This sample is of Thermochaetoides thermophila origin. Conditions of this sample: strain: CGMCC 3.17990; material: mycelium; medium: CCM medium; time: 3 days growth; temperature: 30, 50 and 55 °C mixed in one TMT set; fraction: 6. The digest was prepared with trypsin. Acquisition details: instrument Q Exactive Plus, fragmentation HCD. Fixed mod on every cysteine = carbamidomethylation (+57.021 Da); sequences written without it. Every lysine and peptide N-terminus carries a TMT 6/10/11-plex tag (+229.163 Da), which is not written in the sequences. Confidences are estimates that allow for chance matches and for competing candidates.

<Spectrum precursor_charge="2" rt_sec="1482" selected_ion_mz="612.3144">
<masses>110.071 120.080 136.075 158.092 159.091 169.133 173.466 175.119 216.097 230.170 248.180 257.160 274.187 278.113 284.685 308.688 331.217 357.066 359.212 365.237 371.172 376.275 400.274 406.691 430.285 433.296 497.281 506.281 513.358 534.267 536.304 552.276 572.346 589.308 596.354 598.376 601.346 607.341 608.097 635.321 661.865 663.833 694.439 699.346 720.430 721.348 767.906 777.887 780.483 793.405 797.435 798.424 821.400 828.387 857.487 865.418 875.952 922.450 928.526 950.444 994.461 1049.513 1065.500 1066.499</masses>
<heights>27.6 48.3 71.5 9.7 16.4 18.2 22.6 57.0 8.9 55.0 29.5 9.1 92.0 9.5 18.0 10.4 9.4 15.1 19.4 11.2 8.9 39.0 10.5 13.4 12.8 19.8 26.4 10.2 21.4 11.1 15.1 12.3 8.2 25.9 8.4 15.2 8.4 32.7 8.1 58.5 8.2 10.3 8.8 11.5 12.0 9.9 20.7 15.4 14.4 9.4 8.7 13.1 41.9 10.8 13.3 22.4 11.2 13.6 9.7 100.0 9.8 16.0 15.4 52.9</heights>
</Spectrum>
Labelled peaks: 950.444 b(5)+, 274.187 y(2)+, 635.321 b(3)+, 175.119 y(1)+, 230.170 tag ion, 120.080 imm(F), 821.400 b(4)+, 589.308 y(4)+, 865.418 y(6)+, 359.212 b(1)+, 159.091 imm(W), 1049.513 b(6)+, 922.450 a(5)+, 506.281 b(2)+, 158.092 y(1)-NH3+, 793.405 a(4)+, 331.217 a(1)+, 257.160 y(2)-NH3+
Best hit: EFEWEVR - 99%
Calculated mass: 1222.6185 Da; Precursor mass error: -3.5 ppm; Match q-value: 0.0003; Protein's organism: Chaetomium thermophilum